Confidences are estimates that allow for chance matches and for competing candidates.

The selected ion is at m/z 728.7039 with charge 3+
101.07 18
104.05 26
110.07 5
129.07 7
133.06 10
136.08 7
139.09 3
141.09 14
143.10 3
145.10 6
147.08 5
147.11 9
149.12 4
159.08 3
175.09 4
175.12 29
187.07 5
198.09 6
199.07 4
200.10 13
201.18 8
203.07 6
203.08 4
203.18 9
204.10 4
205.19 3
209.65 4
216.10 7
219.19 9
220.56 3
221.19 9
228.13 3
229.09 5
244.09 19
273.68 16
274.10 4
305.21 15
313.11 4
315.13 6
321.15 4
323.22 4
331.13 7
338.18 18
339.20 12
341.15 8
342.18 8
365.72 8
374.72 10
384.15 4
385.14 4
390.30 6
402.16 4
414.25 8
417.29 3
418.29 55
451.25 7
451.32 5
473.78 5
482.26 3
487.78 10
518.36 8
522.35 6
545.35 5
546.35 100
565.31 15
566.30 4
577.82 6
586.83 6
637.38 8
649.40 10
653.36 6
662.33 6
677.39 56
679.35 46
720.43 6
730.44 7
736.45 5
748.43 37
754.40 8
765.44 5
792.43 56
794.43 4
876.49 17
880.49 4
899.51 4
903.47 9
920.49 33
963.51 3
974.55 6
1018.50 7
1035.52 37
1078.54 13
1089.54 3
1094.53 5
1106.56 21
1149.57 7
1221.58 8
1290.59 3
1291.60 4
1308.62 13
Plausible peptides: {"[+304.2054]-LQMAQSDAN[+0.9840]QINNLYR": "high"}
Precursor mass error: -2.2 ppm
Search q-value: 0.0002
Precursor neutral mass: 2183.090 Da
Matched peaks:
101.07: imm. Q
104.05: imm. M
136.08: imm. Y
159.08: int DA-CO
175.09: int MA-CO
175.12: y1
187.07: int DA
198.09: int QS-H2O
200.10: int AQ
203.07: int SD
203.08: int MA
216.10: int QS
228.13: int IN
229.09: int NN
244.09: int N[+0.9840]Q
274.10: int SDA
315.13: int AN[+0.9840]Q
321.15: y2-NH3
338.18: y2
390.30: a1
402.16: int AQSD
418.29: b1
518.36: a2
546.35: b2
565.31: y4
649.40: a3
662.33: y5-NH3
677.39: b3
679.35: y5
720.43: a4
748.43: b4
792.43: y6
876.49: b5
903.47: y7-NH3
920.49: y7
963.51: b6
1018.50: y8-NH3
1035.52: y8
1078.54: b7
1089.54: y9-NH3
1106.56: y9
1149.57: b8
1221.58: y10
1290.59: y11-H2O
1291.60: y11-NH3
1308.62: y11

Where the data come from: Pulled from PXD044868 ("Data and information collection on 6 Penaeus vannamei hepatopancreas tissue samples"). Sample species: Penaeus vannamei. Sample details: material: hepatopancreas; treatment: white spot syndrome virus infection; time: 12 h post infection. Proteolysis: trypsin. The spectra were recorded on Q Exactive HF.